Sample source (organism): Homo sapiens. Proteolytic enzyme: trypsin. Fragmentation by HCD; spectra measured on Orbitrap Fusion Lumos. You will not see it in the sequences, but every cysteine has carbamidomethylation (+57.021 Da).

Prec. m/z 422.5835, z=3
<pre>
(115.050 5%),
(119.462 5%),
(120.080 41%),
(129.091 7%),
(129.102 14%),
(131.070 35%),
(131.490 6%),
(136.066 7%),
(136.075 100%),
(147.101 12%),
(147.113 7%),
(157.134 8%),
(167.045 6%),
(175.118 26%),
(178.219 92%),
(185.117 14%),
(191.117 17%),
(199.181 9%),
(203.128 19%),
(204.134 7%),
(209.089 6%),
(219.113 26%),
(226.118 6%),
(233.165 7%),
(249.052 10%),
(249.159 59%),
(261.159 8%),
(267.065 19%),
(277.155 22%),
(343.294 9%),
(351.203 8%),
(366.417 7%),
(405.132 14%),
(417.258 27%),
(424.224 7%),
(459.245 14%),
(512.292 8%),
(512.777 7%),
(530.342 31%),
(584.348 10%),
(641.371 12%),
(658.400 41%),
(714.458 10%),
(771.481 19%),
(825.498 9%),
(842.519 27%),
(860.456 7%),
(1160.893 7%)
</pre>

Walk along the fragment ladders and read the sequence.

Neutral mass 1264.729 Da (precursor m/z 422.5835, 3+).

Stepping through the y ions from the C-terminus, beginning from water plus a proton (19.018):
y1 175.118: +156.100 = R
y(n) 417.258: +242.140 = possibly E + L/I, or K + N
y(n) 530.342: +113.084 = L/I
y(n) 658.400: +128.058 = Q
y(n) 771.481: +113.081 = L/I
y(n) 842.519: +71.038 = A
Difference between MH+ and the last y ion: 423.22 = a gap of unknown composition

Beginning at a proton (1.007), read the b ions from the N-terminus:
b2 277.155: +276.148 = possibly L/I + Y
b3 424.224: +147.069 = F

Putting the steps together: [gap 276.148]FALQL[gap 242.140]R. This is not a full sequence. L stands for leucine or isoleucine, which have the same mass.

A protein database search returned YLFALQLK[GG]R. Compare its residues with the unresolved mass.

The gap of 276.148 is YL, calculated 276.147.
The gap of 242.140 is K[GG], calculated 242.138.
Calculated mass 1264.729 Da; observed 1264.729 Da.

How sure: 0.99
Fragment assignments: y1 (175.118) | y2 (417.258) | y3 (530.342) | y4 (658.400) | y5 (771.481) | y6 (842.519) | b2 (277.155) | b3 (424.224) | y4-NH3 (641.371) | y6-NH3 (825.498) | a2 (249.159) | internal-FA-CO (191.117) | internal-FA (219.113) | internal-LF-CO (233.165) | internal-LF (261.159) | imm. F (120.080) | imm. Y (136.075)